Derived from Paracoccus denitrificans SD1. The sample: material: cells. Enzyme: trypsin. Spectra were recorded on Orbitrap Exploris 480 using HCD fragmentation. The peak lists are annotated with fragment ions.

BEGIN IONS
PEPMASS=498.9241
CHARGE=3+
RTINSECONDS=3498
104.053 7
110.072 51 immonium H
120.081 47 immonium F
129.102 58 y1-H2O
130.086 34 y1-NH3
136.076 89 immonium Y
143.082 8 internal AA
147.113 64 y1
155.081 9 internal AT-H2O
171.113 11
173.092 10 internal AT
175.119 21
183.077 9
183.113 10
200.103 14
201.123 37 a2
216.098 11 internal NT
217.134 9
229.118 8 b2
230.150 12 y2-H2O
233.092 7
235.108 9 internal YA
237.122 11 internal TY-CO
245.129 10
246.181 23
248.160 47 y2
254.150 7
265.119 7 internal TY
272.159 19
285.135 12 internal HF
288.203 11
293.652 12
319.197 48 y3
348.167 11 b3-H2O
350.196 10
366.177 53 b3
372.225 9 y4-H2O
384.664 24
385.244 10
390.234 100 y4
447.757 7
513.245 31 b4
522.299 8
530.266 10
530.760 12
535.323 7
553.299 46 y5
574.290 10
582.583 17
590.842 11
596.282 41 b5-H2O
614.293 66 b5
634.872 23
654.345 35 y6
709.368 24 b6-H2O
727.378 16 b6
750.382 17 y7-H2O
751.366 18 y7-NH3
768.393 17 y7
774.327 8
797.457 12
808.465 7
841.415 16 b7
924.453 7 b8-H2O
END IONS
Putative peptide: DLHFTLNTYAATK (99%)
Modifications: none; Chemical formula: C68H103N17O21; Calculated monoisotopic mass: 1493.7514 Da; Error: -0.6 ppm; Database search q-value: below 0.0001; Source protein: XcbB/CpsF family capsular polysaccharide biosynthesis protein (Pden_5029, A1BC45); Position in protein: 280-292; Protein's organism: Paracoccus denitrificans; Observed mass: 1493.750 Da; Residues whose order the peaks leave open: D1-L2